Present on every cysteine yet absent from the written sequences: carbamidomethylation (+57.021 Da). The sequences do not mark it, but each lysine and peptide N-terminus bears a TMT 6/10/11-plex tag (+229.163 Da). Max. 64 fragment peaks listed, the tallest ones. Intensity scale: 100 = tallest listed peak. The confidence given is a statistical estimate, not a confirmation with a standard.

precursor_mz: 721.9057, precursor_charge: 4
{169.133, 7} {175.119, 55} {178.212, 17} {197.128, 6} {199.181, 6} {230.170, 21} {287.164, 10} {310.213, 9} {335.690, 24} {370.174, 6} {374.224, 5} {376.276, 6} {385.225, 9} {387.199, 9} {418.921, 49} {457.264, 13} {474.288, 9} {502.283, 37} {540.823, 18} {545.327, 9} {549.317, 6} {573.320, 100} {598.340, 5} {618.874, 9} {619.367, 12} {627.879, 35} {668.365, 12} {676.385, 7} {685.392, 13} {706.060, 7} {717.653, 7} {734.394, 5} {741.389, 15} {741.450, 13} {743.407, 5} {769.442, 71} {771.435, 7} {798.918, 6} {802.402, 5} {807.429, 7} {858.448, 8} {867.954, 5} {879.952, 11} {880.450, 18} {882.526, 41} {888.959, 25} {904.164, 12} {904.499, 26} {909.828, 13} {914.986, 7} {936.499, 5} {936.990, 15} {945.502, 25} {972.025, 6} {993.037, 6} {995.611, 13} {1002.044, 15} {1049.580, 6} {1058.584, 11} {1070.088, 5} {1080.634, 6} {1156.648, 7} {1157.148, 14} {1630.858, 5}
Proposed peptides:
- SGQAPVLIIYEDN[+0.9840]KRPSGIPDR | 99%
Modifications: deamidation on N13
Molecular formula: C122[13C]8H212N32[15N]2O39
Calculated mass: 2883.5860 Da
Mass error: +2.7 ppm
Share of listed intensity explained: 83%
Source protein: Ig lambda variable (A0A291NHA8)
Protein positions: 58-79
Organism: Felis catus
Order taken from the database: S1-G2, P5-V6, E11-D12, K14-R15, P16-I19, P20-D21
Fragment annotation:
169.133	int(PV-CO)
175.119	y_1
197.128	int(PV)
230.170	tag ion
310.213	int(PVL)
370.174	y_3-NH3
374.224	b_2
387.199	y_3
418.921	y_9+++
457.264	y_10+++
474.288	a_3
502.283	b_3
545.327	a_4
573.320	b_4
618.874	y_9-H2O++
619.367	y_9-NH3++
627.879	y_9++
668.365	y_15+++
676.385	y_10-H2O++
685.392	y_10++
706.060	y_16+++
717.653	parent-NH3++++
734.394	y_11-NH3++
741.389	y_7
741.450	a_6
769.442	b_6
771.435	y_18+++
798.918	y_12-NH3++
807.429	y_12++
879.952	y_13-H2O++
880.450	y_13-H2O++ isotope
882.526	b_7
888.959	y_13++
904.164	b_21+++
904.499	b_21+++ isotope
936.499	y_14-H2O++
936.990	y_14-NH3++
945.502	y_14++
993.037	y_15-H2O++
995.611	b_8
1002.044	y_15++
1049.580	y_16-H2O++
1058.584	y_16++
1156.648	y_18++
1157.148	y_18++ isotope
1630.858	b_13

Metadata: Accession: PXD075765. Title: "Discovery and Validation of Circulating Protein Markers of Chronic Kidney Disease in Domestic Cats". Organism: Felis catus. Proteolysis: trypsin. The instrument was Orbitrap Fusion Lumos.